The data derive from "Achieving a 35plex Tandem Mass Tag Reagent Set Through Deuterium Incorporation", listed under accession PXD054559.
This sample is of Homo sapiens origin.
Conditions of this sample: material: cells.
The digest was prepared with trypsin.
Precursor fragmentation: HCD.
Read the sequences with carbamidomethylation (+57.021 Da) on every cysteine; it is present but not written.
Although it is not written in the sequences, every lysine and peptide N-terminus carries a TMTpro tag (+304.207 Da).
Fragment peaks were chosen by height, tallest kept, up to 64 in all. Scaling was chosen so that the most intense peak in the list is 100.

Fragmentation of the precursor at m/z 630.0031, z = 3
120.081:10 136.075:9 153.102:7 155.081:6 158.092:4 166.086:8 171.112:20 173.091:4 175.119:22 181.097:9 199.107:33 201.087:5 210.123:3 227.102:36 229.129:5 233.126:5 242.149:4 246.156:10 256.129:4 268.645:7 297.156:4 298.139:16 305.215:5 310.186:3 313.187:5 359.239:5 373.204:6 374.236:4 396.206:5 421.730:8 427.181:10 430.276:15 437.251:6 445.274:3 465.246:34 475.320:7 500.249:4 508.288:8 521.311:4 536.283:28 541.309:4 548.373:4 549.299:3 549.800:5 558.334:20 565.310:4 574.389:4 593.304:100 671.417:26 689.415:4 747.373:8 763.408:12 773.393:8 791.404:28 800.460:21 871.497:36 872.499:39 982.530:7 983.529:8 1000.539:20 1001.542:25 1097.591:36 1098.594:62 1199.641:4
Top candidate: CAGPTPEAELQALAR 0.99
Molecular formula: C74[13C]7H135N21[15N]2O26S | Calculated mass: 1886.9845 Da | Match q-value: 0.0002 | Source protein: Ribosome biogenesis regulatory protein homolog (RRS1, Q15050) | Position in protein: 52-66 | Neutral mass: 1886.987 Da | Order not shown by the fragments: P4-T5
Annotated peaks: 155.081 internal GP, 158.092 y1-NH3+, 171.112 internal PT-CO, 173.091 internal EA-CO, 175.119 y1+, 181.097 internal PT-H2O, 199.107 internal PT, 201.087 internal EA, 227.102 internal PE, 229.129 y2-NH3+, 242.149 internal LQ, 246.156 y2+, 256.129 internal GPT, 298.139 internal PEA, 305.215 cleaved tag, 313.187 internal LQA, 359.239 y3+, 427.181 internal PEAE, 430.276 y4+, 437.251 a1+, 465.246 b1+, 508.288 a2+, 536.283 b2+, 541.309 y5-NH3+, 549.299 y10++, 558.334 y5+, 565.310 a3+, 593.304 b3+, 671.417 y6+, 763.408 a5+, 773.393 b5-H2O+, 791.404 b5+, 800.460 y7+, 871.497 y8+, 872.499 y8+ 13C, 982.530 y9-H2O+, 983.529 y9-H2O+ 13C, 1000.539 y9+, 1097.591 y10+